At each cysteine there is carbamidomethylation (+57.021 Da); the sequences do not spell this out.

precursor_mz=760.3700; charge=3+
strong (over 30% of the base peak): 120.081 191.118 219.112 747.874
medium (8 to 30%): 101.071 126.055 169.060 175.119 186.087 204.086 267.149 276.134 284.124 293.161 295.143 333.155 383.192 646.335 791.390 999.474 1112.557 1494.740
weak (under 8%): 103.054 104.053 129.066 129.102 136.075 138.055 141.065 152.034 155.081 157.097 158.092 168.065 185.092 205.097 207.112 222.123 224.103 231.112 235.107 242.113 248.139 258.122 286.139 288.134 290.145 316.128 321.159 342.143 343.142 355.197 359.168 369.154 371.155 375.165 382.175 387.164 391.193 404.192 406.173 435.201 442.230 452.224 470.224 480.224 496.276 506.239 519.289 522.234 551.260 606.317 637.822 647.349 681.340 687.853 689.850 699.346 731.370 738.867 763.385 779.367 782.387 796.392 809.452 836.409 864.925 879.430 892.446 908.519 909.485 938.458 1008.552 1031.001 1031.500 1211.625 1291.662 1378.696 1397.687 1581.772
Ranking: {"AFGQFFSPGEVIYN(+203.08)KTDR": "90%"}
Modified residues: an N-acetylhexosamine on N14 | Elemental formula: C104H151N25O33 | Precursor error: -1.1 ppm | Matched intensity: 73% | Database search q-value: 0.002 | Species: Homo sapiens | Precursor neutral mass: 2278.088 Da
Peak labels: 101.071 Imm-Q, 120.081 Imm-F, 136.075 Imm-Y, 155.081 internal PG, 157.097 internal SP-CO, 158.092 y1-NH3, 175.119 y1, 185.092 internal SP, 186.087 internal GQ, 191.118 a2, 205.097 internal FG, 207.112 internal FS-CO, 219.112 b2, 224.103 internal SPG-H2O, 235.107 internal FS, 242.113 internal SPG, 248.139 a3, 258.122 b3-H2O, 267.149 internal FF-CO, 276.134 b3, 284.124 internal PGE, 286.139 internal GEV, 290.145 y2, 295.143 internal FF, 333.155 internal FGQ, 371.155 internal SPGE, 382.175 internal FFS, 383.192 internal PGEV, 387.164 b4-NH3, 391.193 y3, 404.192 b4, 480.224 internal FGQF, 496.276 internal PGEVI, 519.289 y4, 551.260 b5, 606.317 y8(2+), 699.346 y10(2+), 738.867 y11-H2O(2+), 747.874 y11(2+), 782.387 y12-H2O(2+), 791.390 y12(2+), 836.409 y5, 864.925 y13(2+), 938.458 y14(2+), 999.474 y6, 1031.001 y16(2+), 1031.500 y16(2+) M+1, 1112.557 y7, 1211.625 y8, 1397.687 y10, 1494.740 y11, 1581.772 y12

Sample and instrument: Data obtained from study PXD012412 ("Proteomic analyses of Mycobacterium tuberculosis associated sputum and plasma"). Species listed for the study: Mycobacterium tuberculosis and Homo sapiens. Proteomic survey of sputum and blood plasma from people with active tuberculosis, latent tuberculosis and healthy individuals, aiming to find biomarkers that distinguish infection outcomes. Proteins were cut into peptides with trypsin. Spectra were recorded on Q Exactive using HCD fragmentation.